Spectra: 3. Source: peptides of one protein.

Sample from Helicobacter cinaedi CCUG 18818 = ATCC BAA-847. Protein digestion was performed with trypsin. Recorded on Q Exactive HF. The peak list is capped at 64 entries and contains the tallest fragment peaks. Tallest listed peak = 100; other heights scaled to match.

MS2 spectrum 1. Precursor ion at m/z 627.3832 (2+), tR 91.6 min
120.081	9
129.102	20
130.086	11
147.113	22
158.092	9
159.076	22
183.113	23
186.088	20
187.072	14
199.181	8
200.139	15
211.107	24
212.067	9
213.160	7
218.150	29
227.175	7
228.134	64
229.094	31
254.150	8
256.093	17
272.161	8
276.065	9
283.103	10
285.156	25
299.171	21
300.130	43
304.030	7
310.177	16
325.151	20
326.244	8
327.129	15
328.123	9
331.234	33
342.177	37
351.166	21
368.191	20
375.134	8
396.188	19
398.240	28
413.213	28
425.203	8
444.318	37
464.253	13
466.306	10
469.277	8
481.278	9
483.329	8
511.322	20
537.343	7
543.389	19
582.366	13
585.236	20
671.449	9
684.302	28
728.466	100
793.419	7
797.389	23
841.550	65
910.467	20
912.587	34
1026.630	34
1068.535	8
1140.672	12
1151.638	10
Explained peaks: 147.113 (y(1)), 218.150 (y(2)), 331.234 (y(3)), 444.318 (y(4)), 543.389 (y(5)), 671.449 (y(6)), 728.466 (y(7)), 841.550 (y(8)), 912.587 (y(9)), 1026.630 (y(10)), 1140.672 (y(11)), 228.134 (b(2)), 342.177 (b(3)), 413.213 (b(4)), 129.102 (y(1)-H2O), 130.086 (y(1)-NH3), 211.107 (b(2)-NH3), 325.151 (b(3)-NH3), 396.188 (b(4)-NH3), 793.419 (b(8)-NH3), 200.139 (a(2)), 158.092 (int(NA-CO)), 186.088 (int(NA)), 199.181 (int(LL-CO)), 213.160 (int(VL)), 227.175 (int(LL)), 229.094 (int(NN)), 285.156 (int(GQV)), 299.171 (int(NAL)), 300.130 (int(NNA)), 326.244 (int(VLL)), 398.240 (int(LGQV))
Putative peptide: INNALGQVLLAK
Confidence: confident

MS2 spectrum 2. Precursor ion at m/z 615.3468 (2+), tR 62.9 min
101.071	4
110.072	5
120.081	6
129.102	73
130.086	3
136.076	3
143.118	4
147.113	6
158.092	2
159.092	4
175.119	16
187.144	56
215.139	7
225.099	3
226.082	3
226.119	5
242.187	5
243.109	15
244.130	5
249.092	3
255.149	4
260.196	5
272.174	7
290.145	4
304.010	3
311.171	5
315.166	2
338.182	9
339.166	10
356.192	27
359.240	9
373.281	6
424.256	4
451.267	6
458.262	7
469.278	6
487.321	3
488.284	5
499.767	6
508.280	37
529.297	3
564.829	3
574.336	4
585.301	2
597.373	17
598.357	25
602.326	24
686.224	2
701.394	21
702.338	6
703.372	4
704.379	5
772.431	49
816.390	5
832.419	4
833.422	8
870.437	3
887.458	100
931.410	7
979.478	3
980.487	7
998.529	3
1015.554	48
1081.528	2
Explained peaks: 175.119 (y(1)), 359.240 (y(3)), 488.284 (y(4)), 602.326 (y(5)), 701.394 (y(6)), 772.431 (y(7)), 887.458 (y(8)), 1015.554 (y(9)), 508.280 (y(9)++), 215.139 (b(2)), 458.262 (b(4)), 529.297 (b(5)), 158.092 (y(1)-NH3), 585.301 (y(5)-NH3), 870.437 (y(8)-NH3), 998.529 (y(9)-NH3), 499.767 (y(9)-NH3++), 187.144 (a(2)), 242.187 (int(LK)), 244.130 (int(KD)), 315.166 (int(KDA))
Putative peptide: TLKDAVNEALR
Confidence: confident

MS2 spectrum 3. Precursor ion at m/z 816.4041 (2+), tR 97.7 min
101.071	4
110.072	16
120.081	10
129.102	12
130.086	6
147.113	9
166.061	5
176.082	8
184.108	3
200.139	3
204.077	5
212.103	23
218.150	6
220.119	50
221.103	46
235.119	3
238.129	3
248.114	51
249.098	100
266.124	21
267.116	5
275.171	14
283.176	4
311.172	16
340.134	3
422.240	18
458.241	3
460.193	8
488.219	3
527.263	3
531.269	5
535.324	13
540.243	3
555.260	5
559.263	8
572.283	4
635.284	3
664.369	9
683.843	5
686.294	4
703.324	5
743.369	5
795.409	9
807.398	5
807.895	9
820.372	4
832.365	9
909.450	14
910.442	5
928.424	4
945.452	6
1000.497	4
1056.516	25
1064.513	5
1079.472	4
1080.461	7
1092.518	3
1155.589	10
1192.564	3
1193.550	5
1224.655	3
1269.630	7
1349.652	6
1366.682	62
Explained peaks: 147.113 (y(1)), 218.150 (y(2)), 275.171 (y(3)), 422.240 (y(4)), 535.324 (y(5)), 664.369 (y(6)), 795.409 (y(7)), 909.450 (y(8)), 1056.516 (y(9)), 1155.589 (y(10)), 1269.630 (y(11)), 1366.682 (y(12)), 683.843 (y(12)++), 266.124 (b(2)), 129.102 (y(1)-H2O), 130.086 (y(1)-NH3), 200.139 (y(2)-H2O), 1349.652 (y(12)-NH3), 743.369 (y(13)-H2O++), 248.114 (b(2)-H2O), 249.098 (b(2)-NH3), 460.193 (b(4)-NH3), 559.263 (b(5)-NH3), 820.372 (b(7)-NH3), 1079.472 (b(9)-H2O), 1080.461 (b(9)-NH3), 540.243 (b(9)-H2O++), 1192.564 (b(10)-H2O), 1193.550 (b(10)-NH3), 101.071 (a(1)), 238.129 (a(2)), 807.398 (prec-H2O++), 807.895 (prec-NH3++), 184.108 (int(PN-CO)), 212.103 (int(PN)), 235.119 (int(HP)), 311.172 (int(PNV)), 458.241 (int(PNVF)), 488.219 (int(NMEL)), 572.283 (int(PNVFN)), 703.324 (int(PNVFNM)), 110.072 (H immonium), 120.081 (F immonium)
Putative peptide: QHPNVFNMELFGAK
Confidence: confident

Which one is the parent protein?
Tryptophan synthase beta chain (trpB, A0ABN0BAS4).

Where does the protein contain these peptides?
INNALGQVLLAK (99-110), QHPNVFNMELFGAK (153-166), TLKDAVNEALR (176-186).

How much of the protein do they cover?
37 out of 419 residues (9%).